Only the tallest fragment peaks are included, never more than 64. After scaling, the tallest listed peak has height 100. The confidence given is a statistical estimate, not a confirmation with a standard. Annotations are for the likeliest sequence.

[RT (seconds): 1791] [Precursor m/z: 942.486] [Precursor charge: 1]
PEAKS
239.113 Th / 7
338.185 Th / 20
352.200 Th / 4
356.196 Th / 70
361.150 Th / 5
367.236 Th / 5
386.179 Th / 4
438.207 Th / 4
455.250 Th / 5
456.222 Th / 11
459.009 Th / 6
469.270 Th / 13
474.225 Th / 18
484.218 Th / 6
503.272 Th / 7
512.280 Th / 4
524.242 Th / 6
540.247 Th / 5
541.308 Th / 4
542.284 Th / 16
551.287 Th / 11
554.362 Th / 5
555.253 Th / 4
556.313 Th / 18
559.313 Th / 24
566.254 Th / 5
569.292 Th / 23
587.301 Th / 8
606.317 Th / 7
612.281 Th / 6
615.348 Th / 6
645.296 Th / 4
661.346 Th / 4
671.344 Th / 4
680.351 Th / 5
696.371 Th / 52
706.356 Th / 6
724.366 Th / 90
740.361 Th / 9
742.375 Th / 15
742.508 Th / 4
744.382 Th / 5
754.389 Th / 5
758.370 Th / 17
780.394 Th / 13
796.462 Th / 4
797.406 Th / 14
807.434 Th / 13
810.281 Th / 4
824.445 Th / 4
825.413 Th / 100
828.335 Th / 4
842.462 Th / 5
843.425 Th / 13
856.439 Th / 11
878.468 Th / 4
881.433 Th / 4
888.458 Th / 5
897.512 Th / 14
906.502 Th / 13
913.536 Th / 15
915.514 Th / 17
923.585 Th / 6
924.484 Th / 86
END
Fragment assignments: 356.196 -> y3, 469.270 -> y4, 556.313 -> y5, 671.344 -> y6, 758.370 -> y7, 474.225 -> b5, 587.301 -> b6, 724.366 -> b7, 825.413 -> b8, 338.185 -> y3-H2O, 740.361 -> y7-H2O, 456.222 -> b5-H2O, 569.292 -> b6-H2O, 706.356 -> b7-H2O, 559.313 -> a6, 696.371 -> a7, 924.484 -> precursor-H2O, 239.113 -> HT internal, 352.200 -> IHT internal
Assignment: ALSDSIHTV (confident)
Modified residues: none
Formula: C40H67N11O15
Theoretical neutral mass: 941.4818 Da
Share of listed intensity explained: 64%
Protein: PR domain zinc finger protein 4 (PRDM4, Q9UKN5)
Protein positions: 284-292
Organism: Homo sapiens
Observed mass: 941.479 Da
Order not fixed by the main ion series: A1-L2

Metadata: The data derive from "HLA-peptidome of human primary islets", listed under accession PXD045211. Sample source (organism): Homo sapiens. The sample: material: pancreatic islets; clinical group: non-diabetic donor; treatment: none (untreated); extract: HLA class I-bound peptides (W6/32 immunoprecipitation). The samples were not digested with a protease. Data were collected on timsTOF SCP.